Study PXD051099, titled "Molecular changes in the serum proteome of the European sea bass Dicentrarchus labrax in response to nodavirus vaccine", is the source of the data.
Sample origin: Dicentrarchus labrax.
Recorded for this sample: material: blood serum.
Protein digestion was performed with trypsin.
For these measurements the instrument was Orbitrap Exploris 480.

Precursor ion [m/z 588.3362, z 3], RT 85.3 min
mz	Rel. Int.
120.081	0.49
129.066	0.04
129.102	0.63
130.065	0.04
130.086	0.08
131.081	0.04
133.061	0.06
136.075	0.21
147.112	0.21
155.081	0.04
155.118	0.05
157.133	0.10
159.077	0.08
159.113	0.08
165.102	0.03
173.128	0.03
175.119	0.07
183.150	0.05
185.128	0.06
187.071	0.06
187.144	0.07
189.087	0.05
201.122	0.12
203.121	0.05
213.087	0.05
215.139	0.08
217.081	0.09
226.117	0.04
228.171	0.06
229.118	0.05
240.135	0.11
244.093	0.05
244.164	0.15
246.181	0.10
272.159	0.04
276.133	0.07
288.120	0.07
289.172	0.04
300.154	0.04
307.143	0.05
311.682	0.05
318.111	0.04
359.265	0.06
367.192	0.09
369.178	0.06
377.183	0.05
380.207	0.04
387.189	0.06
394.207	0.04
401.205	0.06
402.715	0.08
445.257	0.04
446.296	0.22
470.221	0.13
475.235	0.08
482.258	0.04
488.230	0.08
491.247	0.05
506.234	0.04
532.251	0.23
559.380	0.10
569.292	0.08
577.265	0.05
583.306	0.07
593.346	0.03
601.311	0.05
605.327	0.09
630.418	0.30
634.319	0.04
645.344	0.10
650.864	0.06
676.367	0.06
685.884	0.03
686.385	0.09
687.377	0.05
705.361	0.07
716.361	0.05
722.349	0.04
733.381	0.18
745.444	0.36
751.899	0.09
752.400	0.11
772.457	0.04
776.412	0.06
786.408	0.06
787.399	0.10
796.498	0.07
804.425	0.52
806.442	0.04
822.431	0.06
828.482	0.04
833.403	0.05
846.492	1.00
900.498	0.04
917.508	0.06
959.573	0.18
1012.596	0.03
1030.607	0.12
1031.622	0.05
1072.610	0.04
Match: VKETFQAITDALSLVK 99%
Mods: none; Error: -0.5 ppm; Bonds covered: 12 of 15; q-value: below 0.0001; From protein: EGF-like domain-containing protein (LOC127374539, A0A8C4H5Z3); Position in protein: 52-67; Taxon: Dicentrarchus labrax; Observed mass: 1761.987 Da; Stretches of unproven order: V1-K2, E3-F5
Fragment matches: 120.081 is F immonium, 129.102 is y1-H2O+, 130.086 is y1-NH3+, 147.112 is y1+, 157.133 is int AI-CO, 159.077 is int DA-CO, 173.128 is int LS-CO, 185.128 is int AI, 187.071 is int DA, 189.087 is int TD-CO, 201.122 is int LS, 215.139 is y4-NH3++, 217.081 is int TD, 228.171 is b2+, 246.181 is y2+, 272.159 is int ALS, 276.133 is int FQ, 288.120 is int TDA, 300.154 is int DAL, 359.265 is y3+, 377.183 is int TFQ, 387.189 is int DALS, 401.205 is int AITD, 402.715 is b7++, 446.296 is y4+, 559.380 is y5+, 605.327 is b5+, 630.418 is y6+, 716.361 is b6-NH3+, 733.381 is b6+, 745.444 is y7+, 786.408 is b7-H2O+, 787.399 is b7-NH3+, 804.425 is b7+, 828.482 is y8-H2O+, 846.492 is y8+, 917.508 is b8+, 959.573 is y9+, 1012.596 is y10-H2O+, 1030.607 is y10+
Apparently also in the isolation window: EVYVVETLGMIGPAKC[Carbamidomethyl], 3+, precursor 589.30. Ions: 229.118 is b2+, 307.143 is y2+, 475.235 is y4+, 491.247 is b4+, 532.251 is y5+, 833.403 is y8+